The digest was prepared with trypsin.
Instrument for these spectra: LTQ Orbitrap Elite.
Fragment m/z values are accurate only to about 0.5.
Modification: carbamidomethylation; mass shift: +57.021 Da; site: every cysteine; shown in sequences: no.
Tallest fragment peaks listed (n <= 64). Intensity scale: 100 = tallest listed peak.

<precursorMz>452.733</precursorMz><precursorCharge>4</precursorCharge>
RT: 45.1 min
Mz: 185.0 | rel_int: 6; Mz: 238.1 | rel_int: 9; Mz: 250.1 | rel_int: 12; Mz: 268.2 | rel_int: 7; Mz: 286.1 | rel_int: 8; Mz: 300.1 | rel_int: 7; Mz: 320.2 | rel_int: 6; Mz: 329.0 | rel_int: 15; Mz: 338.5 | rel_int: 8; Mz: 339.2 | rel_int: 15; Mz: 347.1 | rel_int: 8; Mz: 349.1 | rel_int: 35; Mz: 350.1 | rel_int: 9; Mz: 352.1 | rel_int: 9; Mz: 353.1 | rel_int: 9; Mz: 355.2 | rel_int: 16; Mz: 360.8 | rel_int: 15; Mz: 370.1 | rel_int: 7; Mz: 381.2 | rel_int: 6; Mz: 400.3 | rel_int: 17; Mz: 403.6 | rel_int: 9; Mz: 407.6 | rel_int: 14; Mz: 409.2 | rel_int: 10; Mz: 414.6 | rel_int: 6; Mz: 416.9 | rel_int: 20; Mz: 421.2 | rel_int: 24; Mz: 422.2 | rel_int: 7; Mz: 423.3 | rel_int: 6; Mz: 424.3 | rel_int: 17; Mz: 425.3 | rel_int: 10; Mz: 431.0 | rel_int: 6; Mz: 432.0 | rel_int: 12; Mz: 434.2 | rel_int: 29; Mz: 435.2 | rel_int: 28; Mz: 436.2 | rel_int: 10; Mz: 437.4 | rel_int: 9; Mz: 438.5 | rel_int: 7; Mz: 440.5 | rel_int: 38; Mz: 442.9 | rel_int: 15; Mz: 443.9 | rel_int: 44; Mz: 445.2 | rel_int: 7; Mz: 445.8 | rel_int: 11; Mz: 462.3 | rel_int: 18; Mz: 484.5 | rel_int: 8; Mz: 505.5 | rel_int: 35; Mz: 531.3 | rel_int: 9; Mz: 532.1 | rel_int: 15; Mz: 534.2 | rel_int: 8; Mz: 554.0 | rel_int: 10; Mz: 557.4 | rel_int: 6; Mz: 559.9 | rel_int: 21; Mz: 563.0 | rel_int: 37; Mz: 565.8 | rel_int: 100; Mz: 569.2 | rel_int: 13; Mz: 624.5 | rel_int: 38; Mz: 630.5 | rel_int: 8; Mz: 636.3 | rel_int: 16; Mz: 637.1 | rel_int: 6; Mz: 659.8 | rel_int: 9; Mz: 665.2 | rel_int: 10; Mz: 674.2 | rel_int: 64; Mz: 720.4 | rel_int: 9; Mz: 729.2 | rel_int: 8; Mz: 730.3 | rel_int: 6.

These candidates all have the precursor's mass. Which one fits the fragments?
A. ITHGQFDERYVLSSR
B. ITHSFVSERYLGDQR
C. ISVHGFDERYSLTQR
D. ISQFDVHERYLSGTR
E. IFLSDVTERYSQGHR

A - ITHGQFDERYVLSSR.

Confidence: 0.99
Peak assignments:
  349.1 y3+
  462.3 y4+
  440.5 y7++
  505.5 y8++
  563.0 y9++
  636.3 y10++
  729.2 y12++
  565.8 y14+++
  352.1 b3+
  409.2 b4+
  400.3 b7++
  624.5 b10++
  674.2 b11++
  445.2 y4-NH3+
  350.1 y3+ 13C